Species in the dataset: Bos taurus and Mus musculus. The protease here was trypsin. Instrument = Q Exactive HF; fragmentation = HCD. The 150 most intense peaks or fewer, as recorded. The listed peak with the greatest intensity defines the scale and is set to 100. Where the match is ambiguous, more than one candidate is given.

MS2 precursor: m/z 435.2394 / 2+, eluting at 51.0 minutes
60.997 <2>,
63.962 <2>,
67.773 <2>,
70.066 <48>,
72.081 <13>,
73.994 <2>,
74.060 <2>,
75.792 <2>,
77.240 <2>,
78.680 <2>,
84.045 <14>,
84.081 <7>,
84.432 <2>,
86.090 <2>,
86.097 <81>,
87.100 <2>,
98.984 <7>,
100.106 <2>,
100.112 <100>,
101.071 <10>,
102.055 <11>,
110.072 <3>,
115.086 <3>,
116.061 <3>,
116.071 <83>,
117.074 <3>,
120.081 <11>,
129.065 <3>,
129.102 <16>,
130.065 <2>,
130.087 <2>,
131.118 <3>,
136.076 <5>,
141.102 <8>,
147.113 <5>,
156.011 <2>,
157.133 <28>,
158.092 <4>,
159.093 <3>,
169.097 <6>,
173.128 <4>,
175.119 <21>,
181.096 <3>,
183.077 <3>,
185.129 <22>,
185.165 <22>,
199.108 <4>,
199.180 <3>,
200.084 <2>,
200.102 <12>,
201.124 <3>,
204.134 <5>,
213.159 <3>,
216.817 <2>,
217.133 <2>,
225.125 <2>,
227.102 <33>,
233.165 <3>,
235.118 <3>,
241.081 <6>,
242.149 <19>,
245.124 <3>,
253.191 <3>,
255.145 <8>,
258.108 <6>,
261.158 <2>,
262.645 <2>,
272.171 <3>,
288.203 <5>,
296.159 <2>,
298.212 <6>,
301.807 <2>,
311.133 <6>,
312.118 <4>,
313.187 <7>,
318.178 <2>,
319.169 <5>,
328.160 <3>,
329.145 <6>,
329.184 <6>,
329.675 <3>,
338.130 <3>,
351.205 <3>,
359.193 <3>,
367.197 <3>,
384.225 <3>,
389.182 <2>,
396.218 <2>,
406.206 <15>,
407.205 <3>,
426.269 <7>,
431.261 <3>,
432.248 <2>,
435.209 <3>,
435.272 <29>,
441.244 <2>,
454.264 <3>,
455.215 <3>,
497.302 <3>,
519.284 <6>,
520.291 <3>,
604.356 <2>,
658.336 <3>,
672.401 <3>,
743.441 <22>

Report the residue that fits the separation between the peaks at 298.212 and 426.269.
Difference 128.057, in line with glutamine (Q) (residue mass 128.059).

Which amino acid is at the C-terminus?
Proline (P).

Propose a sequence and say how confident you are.
* ALLQAQEP (confidence 95%)

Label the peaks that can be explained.
70.066 Imm-P, 84.045 Imm-E-H2O, 86.097 Imm-L/I, 87.100 Imm-L/I isotope, 101.071 Imm-Q, 102.055 Imm-E, 116.071 y1+, 117.074 y1+ isotope, 157.133 a2+, 185.129 b2+, 227.102 y2-H2O+, 298.212 b3+, 311.133 AQE-H2O internal, 313.187 LQA internal, 328.160 QAQ internal, 329.145 AQE internal, 426.269 b4+, 441.244 LQAQ internal

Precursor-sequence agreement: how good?
m/z calculated: 435.2400. Resulting error: -1.4 ppm.